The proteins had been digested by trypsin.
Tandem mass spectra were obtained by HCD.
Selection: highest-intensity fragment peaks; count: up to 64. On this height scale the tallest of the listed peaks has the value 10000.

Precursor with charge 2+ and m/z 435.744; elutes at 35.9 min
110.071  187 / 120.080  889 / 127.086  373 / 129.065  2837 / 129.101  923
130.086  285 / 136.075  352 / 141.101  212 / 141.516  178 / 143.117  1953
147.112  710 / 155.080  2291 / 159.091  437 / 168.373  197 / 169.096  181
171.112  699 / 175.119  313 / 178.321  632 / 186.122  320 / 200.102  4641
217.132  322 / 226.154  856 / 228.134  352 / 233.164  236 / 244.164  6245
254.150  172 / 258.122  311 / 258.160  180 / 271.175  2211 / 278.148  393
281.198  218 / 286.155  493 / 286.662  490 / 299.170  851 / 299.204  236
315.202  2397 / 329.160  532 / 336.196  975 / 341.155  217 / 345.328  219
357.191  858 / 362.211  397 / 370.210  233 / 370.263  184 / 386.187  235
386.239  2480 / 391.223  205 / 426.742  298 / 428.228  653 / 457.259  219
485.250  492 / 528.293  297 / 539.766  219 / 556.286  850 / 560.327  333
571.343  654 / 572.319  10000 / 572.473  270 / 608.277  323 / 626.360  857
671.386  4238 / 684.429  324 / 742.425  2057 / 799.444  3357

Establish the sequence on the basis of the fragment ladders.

A precursor at m/z 435.744 with charge 2+ means a neutral mass of 869.473 Da.

Reading from the C-terminal end, the y series starts at water plus a proton (19.018):
y1 147.112: +128.094 = K
y2 244.164: +97.052 = P
y3 315.202: +71.038 = A
y4 386.239: +71.037 = A
y5 572.319: +186.080 = W
y6 671.386: +99.067 = V
y7 742.425: +71.039 = A
y8 799.444: +57.019 = G
The whole peptide (MH+) lies 71.04 above the last y ion, matching A

b ions: N-terminus first, starting mass one proton (1.007):
b(n) 129.065: +128.058 = a mass that would fit Q, or A + G
b(n) 200.102: +71.037 = A
b(n) 299.170: +99.068 = V
b(n) 485.250: +186.080 = W
b(n) 556.286: +71.036 = A
Last b ion to MH+ minus water: 296.18 = an open gap

The sequence assigned to this spectrum is AGAVWAAPK, and its computed mass is 869.476 Da.

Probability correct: 99%
Interpreted peaks: 129.065 is b_2, 129.101 is y_1-H2O, 130.086 is y_1-NH3, 141.101 is int AP-CO, 143.117 is int AV-CO, 147.112 is y_1, 159.091 is imm(W), 169.096 is int AP, 171.112 is int AV, 200.102 is b_3, 226.154 is y_2-H2O, 228.134 is int GAV, 244.164 is y_2, 258.122 is int WA, 258.160 is int VW-CO, 271.175 is a_4, 278.148 is y_5-NH3++, 286.155 is int VW, 286.662 is y_5++, 299.170 is b_4, 315.202 is y_3, 329.160 is int WAA, 336.196 is y_6++, 357.191 is int AVW, 386.239 is y_4, 426.742 is prec-H2O++, 428.228 is int AVWA, 485.250 is b_5, 528.293 is a_6, 556.286 is b_6, 572.319 is y_5, 671.386 is y_6, 742.425 is y_7, 799.444 is y_8